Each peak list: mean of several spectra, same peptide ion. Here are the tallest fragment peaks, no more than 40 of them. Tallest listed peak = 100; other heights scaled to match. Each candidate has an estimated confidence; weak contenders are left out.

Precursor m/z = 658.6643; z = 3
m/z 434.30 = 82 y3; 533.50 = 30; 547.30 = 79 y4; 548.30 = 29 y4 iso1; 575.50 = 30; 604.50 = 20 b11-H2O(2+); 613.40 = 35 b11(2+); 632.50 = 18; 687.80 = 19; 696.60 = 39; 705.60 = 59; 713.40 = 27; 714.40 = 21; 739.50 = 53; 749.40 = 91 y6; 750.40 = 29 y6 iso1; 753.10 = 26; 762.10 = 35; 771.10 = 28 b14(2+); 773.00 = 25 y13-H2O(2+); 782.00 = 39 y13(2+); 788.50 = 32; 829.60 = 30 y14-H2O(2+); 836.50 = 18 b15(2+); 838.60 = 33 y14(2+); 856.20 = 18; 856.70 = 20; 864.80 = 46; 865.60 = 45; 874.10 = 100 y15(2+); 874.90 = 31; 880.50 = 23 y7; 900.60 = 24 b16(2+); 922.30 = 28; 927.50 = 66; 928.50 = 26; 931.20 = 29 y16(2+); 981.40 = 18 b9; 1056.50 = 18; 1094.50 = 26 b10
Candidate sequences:
#1 INALTDHTDLMTTLMQR	99%
Mods: none
Monoisotopic mass: 1972.9710 Da
Matched intensity: 52%
Bond coverage: 11 of 16
Source protein: Inner membrane protein YejM (yejM, P0AD27)
Organism: Escherichia coli

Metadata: The sample is from Escherichia coli. The fragmentation method was CID. Low-resolution MS/MS; allow 0.5 m/z on fragment masses.